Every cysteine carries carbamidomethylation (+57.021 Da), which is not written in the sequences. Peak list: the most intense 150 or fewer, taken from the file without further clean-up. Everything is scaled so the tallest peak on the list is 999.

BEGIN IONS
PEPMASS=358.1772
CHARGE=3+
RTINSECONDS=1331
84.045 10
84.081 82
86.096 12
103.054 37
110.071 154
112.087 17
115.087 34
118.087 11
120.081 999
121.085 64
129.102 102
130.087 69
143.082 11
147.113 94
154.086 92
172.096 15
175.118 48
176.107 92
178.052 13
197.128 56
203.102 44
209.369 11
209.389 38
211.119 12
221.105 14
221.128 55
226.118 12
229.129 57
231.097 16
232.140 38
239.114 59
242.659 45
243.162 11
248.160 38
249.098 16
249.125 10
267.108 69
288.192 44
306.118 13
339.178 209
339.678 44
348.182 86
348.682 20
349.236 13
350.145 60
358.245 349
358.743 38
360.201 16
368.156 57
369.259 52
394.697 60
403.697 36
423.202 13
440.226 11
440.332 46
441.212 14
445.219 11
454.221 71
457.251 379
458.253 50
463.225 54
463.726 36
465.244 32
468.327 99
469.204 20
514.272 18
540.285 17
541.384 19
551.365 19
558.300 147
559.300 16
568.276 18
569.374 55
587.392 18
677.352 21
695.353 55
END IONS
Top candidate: FTEHTPQGR
Chance of being right: 0.99
Modified residues: none | Theoretical neutral mass: 1071.5098 Da | Intensity explained: 63% | Backbone bonds with an ion: 8 of 8 | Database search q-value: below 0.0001 | Observed mass: 1071.510 Da
Interpreted peaks: 84.045 immonium E-H2O, 110.071 immonium H, 112.087 immonium R-NH3, 120.081 immonium F, 121.085 immonium F 13C, 175.118 y1, 203.102 internal-TE-CO, 211.119 internal-HT-CO, 221.105 internal-HT-H2O, 221.128 a2, 226.118 internal-PQ, 229.129 y4++, 231.097 internal-TE, 232.140 y2, 239.114 internal-HT, 249.098 internal-EH-H2O, 249.125 b2, 267.108 internal-EH, 339.178 y6-H2O++, 339.678 y6-H2O++ 13C, 348.182 y6++, 348.682 y6++ 13C, 350.145 internal-TEH-H2O, 360.201 y3, 368.156 internal-TEH, 403.697 y7-H2O++, 440.226 y4-NH3, 454.221 y8-H2O++, 457.251 y4, 458.253 y4 13C, 463.225 y8++, 463.726 y8++ 13C, 469.204 internal-TEHT, 540.285 y5-H2O, 558.300 y5, 559.300 y5 13C, 677.352 y6-H2O, 695.353 y6

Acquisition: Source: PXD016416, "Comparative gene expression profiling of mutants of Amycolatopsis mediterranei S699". The sample derives from Amycolatopsis mediterranei S699. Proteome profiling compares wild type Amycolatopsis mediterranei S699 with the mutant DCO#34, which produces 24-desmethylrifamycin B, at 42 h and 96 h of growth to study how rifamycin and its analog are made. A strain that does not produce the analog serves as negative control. Recorded for this sample: material: cells. Protein cleavage by trypsin. Instrument used: Q Exactive.